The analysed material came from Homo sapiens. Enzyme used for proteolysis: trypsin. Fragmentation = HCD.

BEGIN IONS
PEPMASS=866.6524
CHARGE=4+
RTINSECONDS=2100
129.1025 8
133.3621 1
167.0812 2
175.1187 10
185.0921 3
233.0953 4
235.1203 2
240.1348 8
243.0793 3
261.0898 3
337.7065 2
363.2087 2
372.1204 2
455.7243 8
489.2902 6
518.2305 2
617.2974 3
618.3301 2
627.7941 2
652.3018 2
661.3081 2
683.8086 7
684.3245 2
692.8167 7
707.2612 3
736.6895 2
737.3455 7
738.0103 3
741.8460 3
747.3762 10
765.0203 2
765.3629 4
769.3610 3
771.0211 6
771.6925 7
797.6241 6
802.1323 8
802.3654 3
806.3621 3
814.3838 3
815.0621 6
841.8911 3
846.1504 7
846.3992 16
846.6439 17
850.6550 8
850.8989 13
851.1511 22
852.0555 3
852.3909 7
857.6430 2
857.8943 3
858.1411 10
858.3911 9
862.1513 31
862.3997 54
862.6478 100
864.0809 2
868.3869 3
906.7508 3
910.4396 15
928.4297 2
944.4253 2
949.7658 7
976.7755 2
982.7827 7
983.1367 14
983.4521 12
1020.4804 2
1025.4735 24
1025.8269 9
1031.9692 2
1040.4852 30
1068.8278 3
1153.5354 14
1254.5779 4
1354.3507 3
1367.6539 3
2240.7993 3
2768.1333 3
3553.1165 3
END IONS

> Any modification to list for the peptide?
Yes. To report: oxidation on M8.

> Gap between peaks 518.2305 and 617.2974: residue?
The difference is 99.0669, which corresponds to valine (V), residue mass 99.0684.

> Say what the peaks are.
y1 = 175.1187; y3 = 489.2902; y4 = 618.3301; y5 = 747.3762; y6 = 910.4396; y6^2 = 455.7243; y7 = 1025.4735; y8 = 1153.5354; y9 = 1254.5779; y9^2 = 627.7941; y10 = 1367.6539; y10^2 = 684.3245; y11^2 = 741.8460; y12^2 = 806.3621; y16^2 = 1040.4852; y17^3 = 736.6895; y21^3 = 906.7508; y22^3 = 949.7658; y23^3 = 982.7827; b2 = 261.0898; b4 = 518.2305; b5 = 617.2974; b11^2 = 692.8167; b16^3 = 661.3081; b18^3 = 737.3455; b19^3 = 771.0211; b21^3 = 852.0555; y15-17^2 = 983.4521; y16-17^2 = 1031.9692; b2-18 = 243.0793; b3-18 = 372.1204; b11-18^2 = 683.8086; a2 = 233.0953; p-64^4 = 850.6550; p-18^4 = 862.1513; p-17^4 = 862.3997; PH internal = 235.1203; p-64^4 13C = 850.8989; p-64^4 13C2 = 851.1511; b21^3 13C = 852.3909; p-17^4 13C = 862.6478

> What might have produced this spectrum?
EMEKVEEM(ox)PHKPQKDEDLTQDYEEWKR, very high

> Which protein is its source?
Origin recognition complex subunit 6 (ORC6, Q9Y5N6), residues 211 to 237.

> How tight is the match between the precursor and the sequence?
The calculated value is m/z 866.6500, and the resulting error is +2.8 ppm.

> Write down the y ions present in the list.
y1, y3, y4, y5, y6, y7, y8, y9, y10, y11, y12, y16, y17, y21, y22 and y23.

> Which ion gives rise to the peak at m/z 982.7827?
The ion y23^3 gives the peak at m/z 982.7827; it corresponds to the last 23 residues (VEEMPHKPQKDEDLTQDYEEWKR), charge 3+.